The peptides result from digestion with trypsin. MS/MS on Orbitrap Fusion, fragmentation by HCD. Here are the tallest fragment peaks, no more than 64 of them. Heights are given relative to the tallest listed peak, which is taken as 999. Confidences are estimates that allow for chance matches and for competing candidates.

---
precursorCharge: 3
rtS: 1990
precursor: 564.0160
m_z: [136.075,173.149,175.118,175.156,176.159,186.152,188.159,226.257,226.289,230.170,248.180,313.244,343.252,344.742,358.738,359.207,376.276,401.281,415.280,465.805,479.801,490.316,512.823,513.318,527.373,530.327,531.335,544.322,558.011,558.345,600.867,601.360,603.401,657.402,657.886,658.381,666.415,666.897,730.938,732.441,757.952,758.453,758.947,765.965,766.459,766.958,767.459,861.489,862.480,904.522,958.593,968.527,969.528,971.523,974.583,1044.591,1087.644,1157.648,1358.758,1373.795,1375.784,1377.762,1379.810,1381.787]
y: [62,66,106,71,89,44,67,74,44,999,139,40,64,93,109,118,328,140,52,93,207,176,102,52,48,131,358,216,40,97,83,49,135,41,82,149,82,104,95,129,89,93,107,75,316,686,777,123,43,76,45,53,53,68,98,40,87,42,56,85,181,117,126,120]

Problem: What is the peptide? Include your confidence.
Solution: {"(tmt)-EK(tmt)IEELNK(tmt)": "99%"}

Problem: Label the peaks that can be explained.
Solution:
* 230.170 = cleaved tag
* 376.276 = y1+
* 544.322 = b5++
* 479.801 = b4++
* 490.316 = y2+
* 603.401 = y3+
* 732.441 = y4+
* 861.489 = y5+
* 359.207 = b1+
* 358.738 = b2++
* 974.583 = y6+
* 558.345 = precursor-NH3+++
* 1087.644 = b5+
* 600.867 = b6++
* 666.415 = y7++
* 657.886 = b7++
* 415.280 = b3++
* 958.593 = b4+
* 657.402 = y7-H2O++
* 558.011 = precursor-H2O+++

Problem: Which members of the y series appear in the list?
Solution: y1, y2, y3, y4, y5, y6 and y7.

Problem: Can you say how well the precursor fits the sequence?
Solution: Using the theoretical m/z of 564.0167, one obtains an error of -1.2 ppm.

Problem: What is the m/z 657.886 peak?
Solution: The identity of the m/z 657.886 peak is b7++: the first 7 residues (EKIEELN), charge 2+.